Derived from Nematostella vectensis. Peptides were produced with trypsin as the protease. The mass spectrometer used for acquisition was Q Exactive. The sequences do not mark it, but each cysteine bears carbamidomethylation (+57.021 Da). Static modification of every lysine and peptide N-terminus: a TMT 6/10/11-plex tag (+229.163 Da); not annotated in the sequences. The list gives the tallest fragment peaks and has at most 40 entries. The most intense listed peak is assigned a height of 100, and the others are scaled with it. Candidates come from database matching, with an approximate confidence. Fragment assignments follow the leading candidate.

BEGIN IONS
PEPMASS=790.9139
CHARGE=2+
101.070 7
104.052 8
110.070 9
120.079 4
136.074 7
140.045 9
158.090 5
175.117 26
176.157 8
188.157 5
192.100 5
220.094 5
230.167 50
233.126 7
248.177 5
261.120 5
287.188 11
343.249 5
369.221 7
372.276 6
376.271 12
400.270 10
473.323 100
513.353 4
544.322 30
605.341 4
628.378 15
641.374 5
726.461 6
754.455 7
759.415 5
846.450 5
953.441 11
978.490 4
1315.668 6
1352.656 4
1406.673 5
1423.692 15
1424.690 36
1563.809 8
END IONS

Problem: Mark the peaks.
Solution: 175.12 = y1 | 953.44 = y8 | 287.19 = b1 | 400.27 = b2 | 513.35 = b3 | 628.38 = b4 | 759.42 = b5 | 846.45 = b6 | 158.09 = y1-NH3 | 372.28 = a2 | 101.07 = immonium Q | 104.05 = immonium M | 230.17 = cleaved tag

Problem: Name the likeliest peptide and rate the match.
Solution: GLLDMSMSTQIR
ID confidence: near certain

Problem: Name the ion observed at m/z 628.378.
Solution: m/z 628.378, ion b4, the first 4 residues (GLLD), charge 1+.